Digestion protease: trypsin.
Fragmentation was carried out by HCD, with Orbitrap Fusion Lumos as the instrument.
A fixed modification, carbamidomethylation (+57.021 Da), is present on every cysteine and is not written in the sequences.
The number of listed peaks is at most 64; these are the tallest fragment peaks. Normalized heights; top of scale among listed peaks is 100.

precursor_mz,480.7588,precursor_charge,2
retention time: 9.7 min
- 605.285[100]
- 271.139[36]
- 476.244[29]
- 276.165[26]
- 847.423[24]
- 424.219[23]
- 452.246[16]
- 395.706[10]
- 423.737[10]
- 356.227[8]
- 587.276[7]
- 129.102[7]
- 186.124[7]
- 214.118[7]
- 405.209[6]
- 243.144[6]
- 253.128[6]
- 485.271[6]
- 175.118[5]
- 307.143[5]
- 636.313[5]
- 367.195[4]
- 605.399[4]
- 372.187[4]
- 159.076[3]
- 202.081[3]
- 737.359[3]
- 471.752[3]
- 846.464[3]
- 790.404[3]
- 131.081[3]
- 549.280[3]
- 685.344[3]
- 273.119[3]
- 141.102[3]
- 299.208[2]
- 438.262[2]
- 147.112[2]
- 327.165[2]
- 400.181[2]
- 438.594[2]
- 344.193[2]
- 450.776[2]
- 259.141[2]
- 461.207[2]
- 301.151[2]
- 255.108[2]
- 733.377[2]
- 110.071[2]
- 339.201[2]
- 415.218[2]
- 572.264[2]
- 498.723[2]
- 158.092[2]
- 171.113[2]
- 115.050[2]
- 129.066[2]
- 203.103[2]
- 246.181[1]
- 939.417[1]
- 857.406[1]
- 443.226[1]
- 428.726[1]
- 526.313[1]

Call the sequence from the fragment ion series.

The neutral mass of the precursor (m/z 480.7588, 2+) is 959.503 Da.

y series, reading in from the C-terminus, initial value water plus a proton (19.018):
y1 175.118: +156.100 = R
y2 276.165: +101.047 = T
y3 405.209: +129.044 = E
y4 476.244: +71.035 = A
y5 605.285: +129.041 = E
y ion 847.423: +242.138 = a gap (could be E + L/I, or K + N, in either order)
End of the y ladder to MH+: 113.09 = L/I

Start at 1.007 (a proton) and follow the b series from the N-terminus:
b ion 356.227: +355.220 = an unresolved gap
b ion 485.271: +129.044 = E
b ion 685.344: +200.073 = a gap (could be A + E, in either order)
Gap between the last b ion and the whole peptide (MH+, less water): 257.16 = a gap (could be E + K, or R + T, in either order)

The steps fix L[gap 242.138]EAETR, where a mass stands for residues that they leave open. Leu and Ile weigh the same, so both are written L.

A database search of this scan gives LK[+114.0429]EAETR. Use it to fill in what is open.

- K[+114.0429]: calculated 242.138, observed 242.138
The peptide's calculated mass is 959.504 Da.

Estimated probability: 0.99
Fragment ions:
158.09,y1-NH3
175.12,y1
259.14,y2-NH3
276.17,y2
339.20,b2-NH3
344.19,internal K[+114.0429]E-CO
356.23,b2
372.19,internal K[+114.0429]E
405.21,y3
424.22,y6(2+)
443.23,internal K[+114.0429]EA
471.75,prec-H2O(2+)
476.24,y4
485.27,b3
572.26,internal K[+114.0429]EAE
587.28,y5-H2O
605.29,y5
685.34,b5
847.42,y6